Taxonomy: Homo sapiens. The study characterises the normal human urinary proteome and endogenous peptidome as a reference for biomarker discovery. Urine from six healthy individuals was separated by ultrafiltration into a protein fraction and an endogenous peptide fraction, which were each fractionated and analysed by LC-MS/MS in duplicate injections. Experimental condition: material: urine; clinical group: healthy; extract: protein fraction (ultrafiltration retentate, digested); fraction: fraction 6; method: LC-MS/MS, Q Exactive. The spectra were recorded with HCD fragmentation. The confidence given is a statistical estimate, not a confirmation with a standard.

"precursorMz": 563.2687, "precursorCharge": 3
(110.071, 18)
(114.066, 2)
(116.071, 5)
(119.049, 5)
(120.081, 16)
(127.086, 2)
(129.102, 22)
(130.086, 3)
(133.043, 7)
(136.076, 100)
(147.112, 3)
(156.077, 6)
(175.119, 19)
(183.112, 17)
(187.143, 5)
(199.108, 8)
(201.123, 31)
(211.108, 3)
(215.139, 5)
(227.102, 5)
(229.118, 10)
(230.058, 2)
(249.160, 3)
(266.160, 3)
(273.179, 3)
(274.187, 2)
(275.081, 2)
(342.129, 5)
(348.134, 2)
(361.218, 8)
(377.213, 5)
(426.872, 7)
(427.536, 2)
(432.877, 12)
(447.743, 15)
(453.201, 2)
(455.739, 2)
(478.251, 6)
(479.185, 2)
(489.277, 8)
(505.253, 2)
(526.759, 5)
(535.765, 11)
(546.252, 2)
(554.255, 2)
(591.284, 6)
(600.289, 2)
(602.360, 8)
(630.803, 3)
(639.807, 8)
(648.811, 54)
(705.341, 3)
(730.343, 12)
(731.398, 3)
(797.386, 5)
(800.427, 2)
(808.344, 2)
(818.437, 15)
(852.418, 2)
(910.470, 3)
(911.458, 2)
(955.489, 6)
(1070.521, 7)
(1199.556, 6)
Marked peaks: Imm-H at 110.071; Imm-Y at 136.076; y1+ at 175.119; int(PE-CO) at 199.108; a2+ at 201.123; b2-H2O+ at 211.108; int(PE) at 227.102; b2+ at 229.118; y2+ at 274.187; int(PED) at 342.129; y3+ at 361.218; y11+++ at 432.877; y8++ at 478.251; int(PEDH) at 479.185; y4+ at 489.277; y9-H2O++ at 526.759; y9++ at 535.765; y10-H2O++ at 591.284; y10++ at 600.289; y5+ at 602.360; y11-H2O++ at 639.807; y11++ at 648.811; y12++ at 730.343; y6+ at 731.398; y7-H2O+ at 800.427; y7+ at 818.437; y8+ at 955.489; y9+ at 1070.521; y10+ at 1199.556
Assignment: EVYPEDHSELQSVR (prob. 99%)
Error: -0.4 ppm
Share of listed intensity explained: 69%
Cleavages seen: 12 of 13
Source protein: Dystroglycan 1 (DAG1, Q14118)
Location: 155-168
Taxon: Homo sapiens
Residues whose order the peaks leave open: E1-V2